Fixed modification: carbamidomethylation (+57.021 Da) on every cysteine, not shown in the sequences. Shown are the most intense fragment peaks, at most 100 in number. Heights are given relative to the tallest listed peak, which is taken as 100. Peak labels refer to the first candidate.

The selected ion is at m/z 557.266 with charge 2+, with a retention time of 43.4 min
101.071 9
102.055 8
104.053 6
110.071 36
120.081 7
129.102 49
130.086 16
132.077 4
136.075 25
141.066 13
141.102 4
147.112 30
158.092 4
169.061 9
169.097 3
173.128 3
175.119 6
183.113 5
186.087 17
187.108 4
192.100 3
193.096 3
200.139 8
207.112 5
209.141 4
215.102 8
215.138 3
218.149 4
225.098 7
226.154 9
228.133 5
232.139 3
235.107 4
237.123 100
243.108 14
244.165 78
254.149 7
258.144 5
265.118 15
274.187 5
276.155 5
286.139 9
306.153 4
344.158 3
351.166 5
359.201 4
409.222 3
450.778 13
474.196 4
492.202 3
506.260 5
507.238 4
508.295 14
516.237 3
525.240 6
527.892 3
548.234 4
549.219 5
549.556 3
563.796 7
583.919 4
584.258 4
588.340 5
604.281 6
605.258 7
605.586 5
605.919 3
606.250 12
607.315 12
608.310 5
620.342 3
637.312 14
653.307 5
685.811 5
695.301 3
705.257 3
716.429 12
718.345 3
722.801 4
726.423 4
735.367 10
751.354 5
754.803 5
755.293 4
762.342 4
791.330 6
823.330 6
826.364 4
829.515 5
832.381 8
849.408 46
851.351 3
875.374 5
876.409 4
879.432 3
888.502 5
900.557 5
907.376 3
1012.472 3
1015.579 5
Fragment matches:
* 147.112 = y1 +K
* 244.165 = y2 +P
* 506.260 = y4 +FD
* 735.367 = y6 +QT
* 849.408 = y7 +N
* 1012.472 = y8 +Y
* 265.118 = b2 +TY
* 129.102 = y1-H2O
* 130.086 = y1-NH3
* 226.154 = y2-H2O
* 718.345 = y6-NH3
* 832.381 = y7-NH3
* 237.123 = a2
* 351.166 = a3
* 344.158 = NQT internal
* 101.071 = Q immonium
* 120.081 = F immonium
* 136.075 = Y immonium
Sequences that fit: {"TYNQTFDPK": 0.99}
Monoisotopic mass: 1112.5138 Da
Matched intensity: 46%
Cleavages seen: 6 of 8
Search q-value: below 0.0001
Observed mass: 1112.517 Da
Apparently also in the isolation window: VDALKQAIEK, 2+, precursor 557.83. Ions: b2 215.102, y2 276.155, b3 286.139, y6 716.429, y7 829.515, y9 1015.579

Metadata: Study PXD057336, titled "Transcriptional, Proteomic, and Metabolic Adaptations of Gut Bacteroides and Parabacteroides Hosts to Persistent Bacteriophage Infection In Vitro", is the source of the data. Enzyme used for proteolysis: trypsin. For these measurements the instrument was Orbitrap Exploris 480 and fragmentation was done by HCD.